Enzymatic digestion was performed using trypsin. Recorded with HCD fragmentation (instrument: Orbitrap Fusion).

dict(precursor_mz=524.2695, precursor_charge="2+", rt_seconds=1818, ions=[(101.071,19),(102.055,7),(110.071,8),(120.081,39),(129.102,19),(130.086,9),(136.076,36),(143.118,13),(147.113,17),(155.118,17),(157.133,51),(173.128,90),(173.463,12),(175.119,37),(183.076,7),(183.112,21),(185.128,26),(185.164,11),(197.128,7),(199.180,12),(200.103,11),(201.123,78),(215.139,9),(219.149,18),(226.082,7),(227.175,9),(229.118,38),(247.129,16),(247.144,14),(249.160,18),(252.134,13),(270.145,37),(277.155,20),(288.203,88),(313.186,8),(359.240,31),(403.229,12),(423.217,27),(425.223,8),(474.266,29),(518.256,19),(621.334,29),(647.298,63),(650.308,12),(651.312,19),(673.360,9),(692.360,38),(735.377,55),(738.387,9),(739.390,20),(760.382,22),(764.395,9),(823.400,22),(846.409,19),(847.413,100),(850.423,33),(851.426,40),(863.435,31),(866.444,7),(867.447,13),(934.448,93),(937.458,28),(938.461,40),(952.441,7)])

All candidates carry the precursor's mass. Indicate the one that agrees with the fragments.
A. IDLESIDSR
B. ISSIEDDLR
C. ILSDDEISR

Answer: B
How many b and y ions match? 3 for A, 9 for B and 3 for C.

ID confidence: confident
Fragment matches:
- y7, 847.413
- y8, 934.448
- a2, 173.128
- y2, 288.203
- b2, 201.123
- y5, 647.298
- y1, 175.119
- b3-H2O, 270.145
- y6, 760.382
- b2-H2O, 183.112
- y4, 518.256
- y3, 403.229
- E immonium, 102.055
Probable co-eluting peptide: LAQNFDALR, 2+, precursor 524.28. Ions: b2 185.128, b3 313.186, y3 359.240, y4 474.266, y5 621.334, y6 735.377, y7 863.435